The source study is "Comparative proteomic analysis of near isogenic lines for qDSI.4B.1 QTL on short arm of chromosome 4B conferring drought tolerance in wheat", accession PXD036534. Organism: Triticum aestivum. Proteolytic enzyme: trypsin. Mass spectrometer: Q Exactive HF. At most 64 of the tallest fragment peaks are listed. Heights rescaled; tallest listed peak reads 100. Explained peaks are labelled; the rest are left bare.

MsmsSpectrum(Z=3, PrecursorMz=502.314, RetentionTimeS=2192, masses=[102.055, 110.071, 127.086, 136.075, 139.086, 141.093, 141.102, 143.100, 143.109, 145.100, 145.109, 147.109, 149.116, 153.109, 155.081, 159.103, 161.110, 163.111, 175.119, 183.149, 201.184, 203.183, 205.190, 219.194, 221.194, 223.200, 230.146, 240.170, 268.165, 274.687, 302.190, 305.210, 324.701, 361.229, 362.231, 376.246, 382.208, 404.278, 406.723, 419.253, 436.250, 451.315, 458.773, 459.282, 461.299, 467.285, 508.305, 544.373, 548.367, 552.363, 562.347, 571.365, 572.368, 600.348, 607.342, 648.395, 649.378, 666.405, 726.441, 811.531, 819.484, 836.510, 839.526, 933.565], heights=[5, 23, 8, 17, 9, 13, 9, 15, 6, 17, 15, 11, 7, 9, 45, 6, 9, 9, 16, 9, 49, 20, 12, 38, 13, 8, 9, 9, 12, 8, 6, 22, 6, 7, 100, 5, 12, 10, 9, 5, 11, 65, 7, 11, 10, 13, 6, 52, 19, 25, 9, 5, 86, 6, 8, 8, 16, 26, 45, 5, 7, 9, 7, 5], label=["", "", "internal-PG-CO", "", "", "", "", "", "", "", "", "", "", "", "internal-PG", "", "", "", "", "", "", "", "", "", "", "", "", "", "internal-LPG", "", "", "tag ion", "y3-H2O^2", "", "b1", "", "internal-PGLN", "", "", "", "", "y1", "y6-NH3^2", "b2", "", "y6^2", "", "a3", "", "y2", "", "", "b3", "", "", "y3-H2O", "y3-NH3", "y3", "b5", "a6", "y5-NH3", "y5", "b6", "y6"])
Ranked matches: {"(itraq8)-GPLPGLNTK(itraq8)": "99%"}
Modified residues: an iTRAQ 8-plex tag on the N-terminus and an iTRAQ 8-plex tag on K9; Chemical formula: C54[13C]14H117N17[15N]2O18; Explained intensity: 55%; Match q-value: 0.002; Measured neutral mass: 1503.920 Da; Order not fixed by the main ion series: none